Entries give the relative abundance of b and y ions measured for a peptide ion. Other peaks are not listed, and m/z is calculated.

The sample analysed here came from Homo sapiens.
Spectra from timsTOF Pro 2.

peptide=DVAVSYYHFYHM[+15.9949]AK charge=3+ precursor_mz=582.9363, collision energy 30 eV
{286.140, 402} b3
{365.185, 357} y3
{475.221, 440} y7++
{556.753, 381} y8++
{638.284, 133} y9++
{665.308, 211} y5
{681.800, 999} y10++
{731.335, 477} y11++
{766.853, 730} y12++
{812.376, 402} y6
{949.435, 423} y7

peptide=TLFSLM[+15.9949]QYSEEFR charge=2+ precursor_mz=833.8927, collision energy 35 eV
{322.187, 708} y2
{362.207, 496} b3
{449.239, 468} b4
{451.230, 942} y3
{562.324, 574} b5
{580.273, 744} y4
{667.305, 999} y5
{709.359, 673} b6
{830.368, 893} y6
{837.417, 567} b7
{958.427, 971} y7
{1000.481, 794} b8
{1087.513, 397} b9
{1105.462, 602} y8
{1216.555, 553} b10
{1218.546, 333} y9
{1305.578, 631} y10
{1452.646, 744} y11

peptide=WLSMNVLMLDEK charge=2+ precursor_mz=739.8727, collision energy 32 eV
{300.171, 553} b2
{387.203, 609} b3
{504.266, 624} y4
{632.286, 649} b5
{635.307, 578} y5
{731.354, 847} b6
{748.391, 487} y6
{844.439, 512} b7
{847.459, 401} y7
{961.502, 725} y8
{1088.563, 213} b9
{1092.543, 355} y9
{1179.575, 999} y10
{1203.590, 436} b10
{1292.659, 421} y11

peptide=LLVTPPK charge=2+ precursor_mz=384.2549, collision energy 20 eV
{227.175, 461} b2
{326.244, 73} b3
{341.218, 999} y3
{427.292, 423} b4
{442.266, 659} y4
{541.334, 779} y5
{654.419, 285} y6

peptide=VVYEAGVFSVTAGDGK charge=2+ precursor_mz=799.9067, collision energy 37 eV
{362.207, 935} b3
{491.250, 719} b4
{548.267, 526} y6
{562.287, 827} b5
{619.309, 827} b6
{647.336, 655} y7
{734.368, 687} y8
{865.445, 430} b8
{881.436, 730} y9
{952.477, 881} b9
{980.505, 612} y10
{1037.526, 999} y11
{1108.563, 784} y12
{1237.606, 548} y13

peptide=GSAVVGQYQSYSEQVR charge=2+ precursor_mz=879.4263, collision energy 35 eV
{315.166, 999} b4
{402.246, 796} y3
{414.235, 825} b5
{531.289, 717} y4
{599.315, 709} b7
{618.321, 833} y5
{762.378, 789} b8
{781.384, 145} y6
{868.416, 847} y7
{890.437, 340} b9
{977.469, 970} b10
{1159.538, 521} y9
{1227.564, 905} b12
{1344.618, 485} y11
{1443.686, 434} y12
{1484.665, 420} b14

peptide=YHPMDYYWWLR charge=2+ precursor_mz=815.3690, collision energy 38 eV
{301.130, 999} b2
{398.182, 555} b3
{474.282, 655} y3
{644.250, 268} b5
{660.362, 488} y4
{807.313, 311} b6
{823.425, 311} y5
{986.488, 411} y6
{1232.556, 234} y8
{1329.609, 774} y9

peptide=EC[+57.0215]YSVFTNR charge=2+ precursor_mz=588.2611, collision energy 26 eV
{289.162, 500} y2
{290.081, 553} b2
{390.210, 98} y3
{453.144, 252} b3
{537.278, 999} y4
{540.176, 267} b4
{636.346, 335} y5
{639.244, 118} b5
{723.378, 583} y6
{786.313, 252} b6
{886.442, 142} y7
{887.360, 211} b7
{1046.472, 132} y8

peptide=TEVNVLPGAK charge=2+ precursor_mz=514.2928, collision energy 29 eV
{218.150, 343} y2
{231.098, 353} b2
{330.166, 177} b3
{372.224, 444} y4
{444.209, 343} b4
{485.308, 409} y5
{543.277, 490} b5
{584.377, 242} y6
{698.420, 399} y7
{797.488, 999} y8
{810.436, 303} b8
{926.531, 575} y9

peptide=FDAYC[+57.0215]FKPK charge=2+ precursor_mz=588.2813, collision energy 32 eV
{244.166, 449} y2
{263.103, 502} b2
{334.140, 591} b3
{372.261, 260} y3
{519.329, 207} y4
{657.234, 396} b5
{679.360, 473} y5
{842.423, 999} y6
{913.460, 319} y7
{932.397, 65} b7
{1028.487, 136} y8

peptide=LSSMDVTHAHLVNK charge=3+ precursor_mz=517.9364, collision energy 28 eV
{261.156, 895} y2
{473.308, 504} y4
{509.793, 947} y9++
{534.223, 999} b5
{540.251, 539} b10++
{610.367, 643} y5
{676.343, 513} y12++
{681.404, 912} y6
{719.859, 721} y13++
{818.463, 348} y7
{919.511, 469} y8
{1133.606, 191} y10

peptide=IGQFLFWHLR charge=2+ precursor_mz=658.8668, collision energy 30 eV
{288.203, 839} y2
{299.171, 654} b3
{446.240, 413} b4
{559.324, 148} b5
{611.341, 709} y4
{706.392, 549} b6
{758.410, 938} y5
{871.494, 308} y6
{1018.562, 999} y7
{1029.531, 740} b8
{1142.615, 697} b9
{1146.621, 444} y8

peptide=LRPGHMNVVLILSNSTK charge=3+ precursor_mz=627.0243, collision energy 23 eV
{403.708, 587} b7++
{453.242, 938} b8++
{502.777, 605} b9++
{536.267, 381} y5
{559.319, 999} b10++
{561.326, 289} b5
{615.861, 837} b11++
{649.352, 416} y6
{762.436, 504} y7
{875.520, 784} y8
{974.588, 464} y9
{1004.546, 386} b9
{1073.656, 504} y10